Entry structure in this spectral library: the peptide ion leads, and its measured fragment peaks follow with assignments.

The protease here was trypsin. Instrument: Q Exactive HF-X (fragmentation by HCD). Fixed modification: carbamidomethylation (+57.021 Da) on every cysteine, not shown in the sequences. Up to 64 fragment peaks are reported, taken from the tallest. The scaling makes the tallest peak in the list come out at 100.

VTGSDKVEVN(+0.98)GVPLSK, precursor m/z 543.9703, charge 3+
pic 102.06 / 8 immonium E
pic 110.07 / 13
pic 120.08 / 18
pic 128.11 / 24
pic 129.10 / 34 y(1)-18
pic 130.09 / 10 y(1)-17
pic 136.08 / 7
pic 147.12 / 26 y(1)
pic 157.14 / 7
pic 169.10 / 10
pic 173.13 / 40 a(2)
pic 175.12 / 10
pic 183.12 / 9 b(2)-18
pic 197.13 / 28
pic 199.18 / 7
pic 201.13 / 31 b(2)
pic 207.12 / 9
pic 211.15 / 8
pic 215.14 / 100
pic 225.13 / 15
pic 228.14 / 6
pic 229.12 / 17
pic 234.15 / 21 y(2)
pic 237.14 / 8
pic 243.14 / 38
pic 244.13 / 10
pic 246.18 / 13
pic 298.18 / 9 internal-PLS
pic 300.93 / 8
pic 301.13 / 6
pic 338.21 / 10
pic 366.69 / 7
pic 372.17 / 7
pic 383.25 / 23
pic 423.24 / 21
pic 444.29 / 67 y(4)
pic 453.24 / 12
pic 487.19 / 12
pic 487.27 / 8
pic 526.29 / 6
pic 535.30 / 25
pic 546.31 / 26
pic 575.27 / 6
pic 575.78 / 12
pic 586.27 / 15
pic 600.28 / 7
pic 600.38 / 13 y(6)
pic 617.35 / 45
pic 629.27 / 6
pic 699.35 / 16
pic 706.39 / 6 y(14)-18^2
pic 715.40 / 40
pic 732.38 / 99
pic 756.91 / 7 y(15)-18^2
pic 765.92 / 28 y(15)^2
pic 804.45 / 9
pic 814.48 / 9 y(8)
pic 816.43 / 7 b(8)
pic 824.41 / 7
pic 845.46 / 72
pic 943.53 / 14 y(9)
pic 986.49 / 6
pic 1042.60 / 11 y(10)
pic 1087.54 / 7 b(11)
Match probability: 98%

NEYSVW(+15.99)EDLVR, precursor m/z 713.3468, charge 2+
pic 102.06 / 10 immonium E
pic 120.08 / 11
pic 129.10 / 10
pic 136.08 / 38 immonium Y
pic 147.11 / 8
pic 171.12 / 7
pic 175.12 / 28 y(1)
pic 181.06 / 7
pic 185.17 / 45 internal-LV-28
pic 199.07 / 8
pic 199.18 / 26
pic 201.13 / 11
pic 213.16 / 54 internal-LV
pic 215.14 / 9
pic 216.10 / 42 a(2)
pic 226.09 / 19 b(2)-18
pic 227.18 / 16
pic 228.14 / 8
pic 230.08 / 26
pic 244.10 / 71 b(2)
pic 251.11 / 7 internal-YS
pic 300.92 / 13
pic 309.19 / 15
pic 326.25 / 17
pic 341.22 / 13
pic 344.12 / 24
pic 373.22 / 14
pic 387.28 / 14 y(3)
pic 390.14 / 9 b(3)-17
pic 407.16 / 31 b(3)
pic 412.19 / 9
pic 443.19 / 13
pic 444.26 / 20
pic 450.76 / 8
pic 454.31 / 8
pic 458.25 / 7
pic 459.16 / 7
pic 476.18 / 32 b(4)-18
pic 494.19 / 9 b(4)
pic 502.30 / 13 y(4)
pic 548.29 / 10
pic 557.35 / 14
pic 559.29 / 9
pic 605.80 / 16
pic 631.35 / 12 y(5)
pic 670.45 / 20
pic 671.44 / 7
pic 696.35 / 9
pic 750.33 / 7
pic 756.38 / 9
pic 783.52 / 16
pic 799.89 / 23
pic 815.42 / 100 y(6)-18
pic 824.44 / 8
pic 833.43 / 47 y(6)
pic 850.41 / 59
pic 854.56 / 22
pic 906.95 / 53
pic 932.50 / 19 y(7)
pic 950.45 / 10
pic 963.50 / 36
pic 982.62 / 33
pic 1019.53 / 45 y(8)
pic 1182.59 / 33 y(9)
Match probability: 90%

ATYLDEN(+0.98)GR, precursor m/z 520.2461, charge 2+
pic 100.08 / 11
pic 102.06 / 4 immonium E
pic 110.06 / 4
pic 119.05 / 2
pic 120.08 / 4
pic 127.09 / 5
pic 129.10 / 4
pic 130.09 / 2
pic 136.08 / 100 immonium Y
pic 145.10 / 21 a(2)
pic 147.12 / 3
pic 155.08 / 5 b(2)-18
pic 158.09 / 2 y(1)-17
pic 173.09 / 15 b(2)
pic 173.13 / 9
pic 175.12 / 5 y(1)
pic 199.11 / 2
pic 201.13 / 2
pic 216.10 / 4
pic 226.08 / 3
pic 227.07 / 2
pic 227.11 / 6
pic 232.14 / 54 y(2)
pic 233.17 / 2
pic 237.13 / 14 internal-TY-28
pic 244.10 / 14
pic 247.11 / 2 internal-TY-18
pic 249.16 / 24 internal-YL-28
pic 257.10 / 2
pic 265.12 / 6 internal-TY
pic 275.11 / 2
pic 277.12 / 1
pic 277.16 / 7 internal-YL
pic 290.15 / 2
pic 298.11 / 2
pic 301.17 / 2
pic 318.15 / 27 b(3)-18
pic 329.16 / 3 y(3)-18
pic 330.15 / 3 y(3)-17
pic 336.16 / 5 b(3)
pic 347.17 / 17 y(3)
pic 356.11 / 2
pic 367.17 / 3
pic 369.15 / 1
pic 373.14 / 9
pic 391.17 / 3
pic 392.19 / 3 internal-YLD
pic 421.25 / 1
pic 428.22 / 2
pic 434.20 / 2 y(7)^2
pic 458.21 / 4 y(4)-18
pic 476.22 / 31 y(4)
pic 476.74 / 2
pic 492.27 / 11
pic 502.29 / 2
pic 573.23 / 2 y(5)-18
pic 574.22 / 2 y(5)-17
pic 591.25 / 63 y(5)
pic 686.32 / 1 y(6)-18
pic 704.33 / 45 y(6)
pic 760.43 / 4
pic 778.33 / 2
pic 867.40 / 30 y(7)
pic 968.44 / 2 y(8)
Match probability: 99%